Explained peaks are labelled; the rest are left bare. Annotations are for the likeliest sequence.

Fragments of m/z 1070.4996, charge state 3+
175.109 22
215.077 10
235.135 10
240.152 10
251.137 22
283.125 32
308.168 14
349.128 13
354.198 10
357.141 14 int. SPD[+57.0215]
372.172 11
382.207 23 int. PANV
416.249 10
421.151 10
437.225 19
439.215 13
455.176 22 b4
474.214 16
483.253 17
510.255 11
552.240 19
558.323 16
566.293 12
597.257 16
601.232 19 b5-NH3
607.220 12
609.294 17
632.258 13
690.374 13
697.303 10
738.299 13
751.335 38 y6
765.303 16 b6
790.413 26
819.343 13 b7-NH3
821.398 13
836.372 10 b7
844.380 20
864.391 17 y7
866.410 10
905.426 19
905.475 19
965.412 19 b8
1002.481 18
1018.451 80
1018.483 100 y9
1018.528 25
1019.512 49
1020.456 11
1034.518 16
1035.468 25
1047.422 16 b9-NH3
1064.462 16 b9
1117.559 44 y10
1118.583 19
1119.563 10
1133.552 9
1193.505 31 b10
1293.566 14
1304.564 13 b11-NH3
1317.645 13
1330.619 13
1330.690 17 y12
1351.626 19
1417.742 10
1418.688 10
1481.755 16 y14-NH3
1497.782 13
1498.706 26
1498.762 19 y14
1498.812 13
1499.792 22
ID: NPENYFAEVEQAAFTPANVVPGIGYSPD[+57.0215]R
Certainty: 30%
Also possible: another sequence or form, probability 70%
Precursor neutral mass: 3208.477 Da

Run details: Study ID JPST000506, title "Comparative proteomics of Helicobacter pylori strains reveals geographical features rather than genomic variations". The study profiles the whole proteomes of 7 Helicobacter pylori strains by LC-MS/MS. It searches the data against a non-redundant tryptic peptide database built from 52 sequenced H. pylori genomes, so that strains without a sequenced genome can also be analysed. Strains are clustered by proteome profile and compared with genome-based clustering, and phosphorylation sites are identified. Recorded for this sample: organism: Helicobacter pylori. Protease for the digest: trypsin.